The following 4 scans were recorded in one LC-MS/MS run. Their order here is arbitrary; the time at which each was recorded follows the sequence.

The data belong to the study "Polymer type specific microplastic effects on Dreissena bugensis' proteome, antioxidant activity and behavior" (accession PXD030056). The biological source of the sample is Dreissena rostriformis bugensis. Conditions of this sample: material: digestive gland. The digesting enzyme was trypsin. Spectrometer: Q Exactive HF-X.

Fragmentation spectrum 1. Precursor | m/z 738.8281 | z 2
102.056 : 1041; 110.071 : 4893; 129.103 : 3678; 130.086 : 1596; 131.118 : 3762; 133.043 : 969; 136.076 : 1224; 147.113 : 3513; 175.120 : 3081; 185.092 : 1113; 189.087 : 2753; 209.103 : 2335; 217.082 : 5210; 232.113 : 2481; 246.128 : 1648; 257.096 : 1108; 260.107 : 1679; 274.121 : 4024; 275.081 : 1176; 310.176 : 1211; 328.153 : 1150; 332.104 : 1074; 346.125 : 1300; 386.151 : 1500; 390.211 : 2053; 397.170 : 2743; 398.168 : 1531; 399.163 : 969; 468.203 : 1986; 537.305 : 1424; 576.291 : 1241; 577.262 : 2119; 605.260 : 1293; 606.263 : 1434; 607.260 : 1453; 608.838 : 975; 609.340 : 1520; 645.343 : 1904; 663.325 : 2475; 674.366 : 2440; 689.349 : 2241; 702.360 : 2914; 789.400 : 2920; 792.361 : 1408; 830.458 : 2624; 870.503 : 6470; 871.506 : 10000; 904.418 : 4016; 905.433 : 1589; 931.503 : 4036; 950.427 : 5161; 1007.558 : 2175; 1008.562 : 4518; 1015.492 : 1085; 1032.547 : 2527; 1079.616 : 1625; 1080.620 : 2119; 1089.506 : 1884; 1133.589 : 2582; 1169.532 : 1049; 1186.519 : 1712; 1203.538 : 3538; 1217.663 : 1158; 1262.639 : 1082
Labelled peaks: y1 147.113, y5 645.343, y6 702.360, y7 789.400, y8 904.418, y10 1089.506, y11 1203.538, b2 274.121, y1-H2O 129.103, y1-NH3 130.086, y11-NH3 1186.519, a2 246.128, Imm-C(cam) 133.043
Proposed peptide: LC[Carbamidomethyl]NGQDSGPC[Carbamidomethyl]QLK - almost certain
Elution time: 44.3 minutes

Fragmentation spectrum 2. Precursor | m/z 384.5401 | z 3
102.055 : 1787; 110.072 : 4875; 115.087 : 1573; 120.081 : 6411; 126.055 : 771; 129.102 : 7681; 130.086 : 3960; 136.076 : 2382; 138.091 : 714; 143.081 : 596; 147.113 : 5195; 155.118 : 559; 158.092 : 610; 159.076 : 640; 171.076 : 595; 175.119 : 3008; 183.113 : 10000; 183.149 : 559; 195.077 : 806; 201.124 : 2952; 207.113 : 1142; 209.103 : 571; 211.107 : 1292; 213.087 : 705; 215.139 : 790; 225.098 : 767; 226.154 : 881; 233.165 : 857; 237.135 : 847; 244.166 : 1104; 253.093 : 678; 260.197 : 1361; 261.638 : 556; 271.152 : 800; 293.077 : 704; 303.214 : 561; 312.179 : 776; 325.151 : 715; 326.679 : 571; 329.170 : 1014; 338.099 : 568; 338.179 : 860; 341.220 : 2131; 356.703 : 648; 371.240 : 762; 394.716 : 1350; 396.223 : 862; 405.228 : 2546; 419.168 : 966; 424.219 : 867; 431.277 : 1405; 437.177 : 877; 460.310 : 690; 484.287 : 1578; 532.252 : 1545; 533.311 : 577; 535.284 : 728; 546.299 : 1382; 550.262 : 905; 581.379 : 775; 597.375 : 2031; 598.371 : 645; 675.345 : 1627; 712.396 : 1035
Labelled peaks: y1 147.113, y2 260.197, y4 460.310, y5 597.375, y6 712.396, y6^2 356.703, y7^2 405.228, y1-H2O 129.102, y1-NH3 130.086, y7-H2O^2 396.223, b2-H2O 211.107, b3-H2O 325.151, a1 102.055, a2 201.124, internal-PDHS 437.177, internal-PDHSI 550.262, Imm-H 110.072
Proposed peptide: EVNPDHSIIK - almost certain
Elution time: 42.4 minutes

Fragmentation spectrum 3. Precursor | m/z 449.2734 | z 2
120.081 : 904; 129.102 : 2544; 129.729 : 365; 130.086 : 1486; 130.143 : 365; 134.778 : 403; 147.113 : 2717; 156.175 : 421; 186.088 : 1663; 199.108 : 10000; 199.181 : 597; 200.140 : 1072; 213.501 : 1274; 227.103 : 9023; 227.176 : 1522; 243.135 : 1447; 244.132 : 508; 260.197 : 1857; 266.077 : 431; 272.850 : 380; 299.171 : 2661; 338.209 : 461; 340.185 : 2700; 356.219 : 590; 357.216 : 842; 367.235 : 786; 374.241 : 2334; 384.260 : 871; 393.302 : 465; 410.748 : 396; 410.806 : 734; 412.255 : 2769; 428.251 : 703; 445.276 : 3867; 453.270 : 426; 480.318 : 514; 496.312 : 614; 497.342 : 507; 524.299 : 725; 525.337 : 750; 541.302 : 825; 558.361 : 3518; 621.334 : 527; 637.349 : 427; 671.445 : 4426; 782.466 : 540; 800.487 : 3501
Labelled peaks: y1 147.113, y2 260.197, y3 374.241, y4 445.276, y5 558.361, y6 671.445, y7 800.487, b2 227.103, b3 340.185, b4 453.270, y1-H2O 129.102, y1-NH3 130.086, y3-NH3 357.216, y4-NH3 428.251, a2 199.108, internal-AN 186.088, internal-LL-CO 199.181, internal-LL 227.176, internal-EL 243.135, internal-LAN 299.171, internal-ELL-H2O 338.209, internal-ELL 356.219, internal-LLAN 412.255
Proposed peptide: PELLANIK - almost certain
Elution time: 112.0 minutes

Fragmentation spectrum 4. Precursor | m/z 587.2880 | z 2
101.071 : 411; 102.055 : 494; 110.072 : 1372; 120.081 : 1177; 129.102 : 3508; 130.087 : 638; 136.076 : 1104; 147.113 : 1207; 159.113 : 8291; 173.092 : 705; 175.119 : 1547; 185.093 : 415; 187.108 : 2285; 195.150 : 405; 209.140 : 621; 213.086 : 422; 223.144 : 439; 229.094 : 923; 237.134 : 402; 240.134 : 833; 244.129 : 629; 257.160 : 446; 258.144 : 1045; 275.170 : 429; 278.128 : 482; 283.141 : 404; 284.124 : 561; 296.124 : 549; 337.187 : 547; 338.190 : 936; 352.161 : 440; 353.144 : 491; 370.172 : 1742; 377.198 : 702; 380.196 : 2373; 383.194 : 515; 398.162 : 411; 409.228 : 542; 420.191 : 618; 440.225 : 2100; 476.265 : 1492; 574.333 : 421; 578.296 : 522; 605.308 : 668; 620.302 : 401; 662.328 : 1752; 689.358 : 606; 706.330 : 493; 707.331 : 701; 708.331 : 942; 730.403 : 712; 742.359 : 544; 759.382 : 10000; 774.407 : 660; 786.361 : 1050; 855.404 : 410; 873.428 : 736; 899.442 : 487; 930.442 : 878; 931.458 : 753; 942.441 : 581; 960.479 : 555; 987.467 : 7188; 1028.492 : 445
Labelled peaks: y1 175.119, y2 278.128, y3 377.198, y4 476.265, y5 605.308, y6 662.328, y7 759.382, y7^2 380.196, y8 873.428, y9 930.442, y10 987.467, b2 187.108, b3 244.129, y7-NH3 742.359, b4-H2O 283.141, a2 159.113, internal-GGN 229.094, internal-PGE 284.124, internal-PGEV 383.194, Imm-E 102.055
Proposed peptide: SVGGNPGEVVCR - almost certain
Elution time: 53.5 minutes